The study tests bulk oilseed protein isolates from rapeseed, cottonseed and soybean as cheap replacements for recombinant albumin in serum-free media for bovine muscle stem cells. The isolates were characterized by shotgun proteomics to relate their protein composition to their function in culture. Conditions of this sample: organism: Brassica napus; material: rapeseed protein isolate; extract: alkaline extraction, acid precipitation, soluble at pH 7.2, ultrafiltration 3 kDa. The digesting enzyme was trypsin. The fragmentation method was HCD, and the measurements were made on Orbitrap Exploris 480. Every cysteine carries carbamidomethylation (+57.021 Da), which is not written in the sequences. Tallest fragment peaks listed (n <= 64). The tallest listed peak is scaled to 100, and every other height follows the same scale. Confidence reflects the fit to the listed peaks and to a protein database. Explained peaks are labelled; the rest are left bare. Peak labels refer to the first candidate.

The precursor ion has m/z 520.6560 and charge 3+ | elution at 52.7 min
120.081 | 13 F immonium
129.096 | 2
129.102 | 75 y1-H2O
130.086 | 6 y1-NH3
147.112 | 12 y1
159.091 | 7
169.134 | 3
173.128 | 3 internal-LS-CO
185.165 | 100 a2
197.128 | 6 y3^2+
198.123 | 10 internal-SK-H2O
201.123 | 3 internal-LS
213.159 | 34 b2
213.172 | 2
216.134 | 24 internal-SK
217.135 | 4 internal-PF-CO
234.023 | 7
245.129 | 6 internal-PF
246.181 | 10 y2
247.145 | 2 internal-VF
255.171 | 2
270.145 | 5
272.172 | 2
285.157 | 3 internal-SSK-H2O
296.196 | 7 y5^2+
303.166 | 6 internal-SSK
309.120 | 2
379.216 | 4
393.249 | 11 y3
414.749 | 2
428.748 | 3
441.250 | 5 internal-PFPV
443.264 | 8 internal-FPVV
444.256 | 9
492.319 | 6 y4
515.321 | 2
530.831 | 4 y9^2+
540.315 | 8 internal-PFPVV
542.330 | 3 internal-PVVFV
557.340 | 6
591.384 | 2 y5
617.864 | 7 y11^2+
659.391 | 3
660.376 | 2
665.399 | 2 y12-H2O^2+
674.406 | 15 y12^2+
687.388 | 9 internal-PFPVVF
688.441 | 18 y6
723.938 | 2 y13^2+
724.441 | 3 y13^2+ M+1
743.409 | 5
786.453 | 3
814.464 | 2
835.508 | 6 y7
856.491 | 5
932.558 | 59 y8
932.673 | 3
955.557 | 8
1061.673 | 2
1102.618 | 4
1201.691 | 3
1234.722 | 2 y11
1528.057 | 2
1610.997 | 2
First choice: LVLSSKPFPVVFVK
How sure: 99%
Chemical formula: C78H126N16O17
Monoisotopic mass: 1558.9487 Da
Matched intensity: 83%
Cleavages seen: 12 of 13
Protein: (rape) hypothetical protein (DARMORV10_A09P17870.1, A0A816NWJ7)
Position in protein: 186-199
Organism: Brassica napus
Measured neutral mass: 1558.946 Da
Order not shown by the fragments: none